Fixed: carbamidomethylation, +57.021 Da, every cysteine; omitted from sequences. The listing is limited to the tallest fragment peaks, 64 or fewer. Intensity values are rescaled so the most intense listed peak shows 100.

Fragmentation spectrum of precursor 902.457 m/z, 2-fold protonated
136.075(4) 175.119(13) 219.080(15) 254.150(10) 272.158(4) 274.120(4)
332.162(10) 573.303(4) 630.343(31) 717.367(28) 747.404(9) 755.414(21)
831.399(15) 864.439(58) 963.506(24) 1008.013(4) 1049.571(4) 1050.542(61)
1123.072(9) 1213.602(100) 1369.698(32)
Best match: GLTYGVYSVFSPMQVR (0.99)
Bond coverage: 9 of 15; Protein match: Predicted Zn-dependent peptidases (PP_5113, Q88CR7); Protein positions: 346-361
Fragment matches: 136.075 Y immonium | 175.119 y1 | 254.150 b3-18 | 272.158 b3 | 332.162 internal-FSP | 573.303 b6-18 | 630.343 y5 | 717.367 y6 | 864.439 y7 | 963.506 y8 | 1050.542 y9 | 1213.602 y10 | 1369.698 y12

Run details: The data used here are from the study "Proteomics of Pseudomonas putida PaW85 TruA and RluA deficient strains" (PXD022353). Species sampled: Pseudomonas putida KT2440. Proteins were proteolysed with trypsin. The instrument in this experiment was LTQ Orbitrap XL.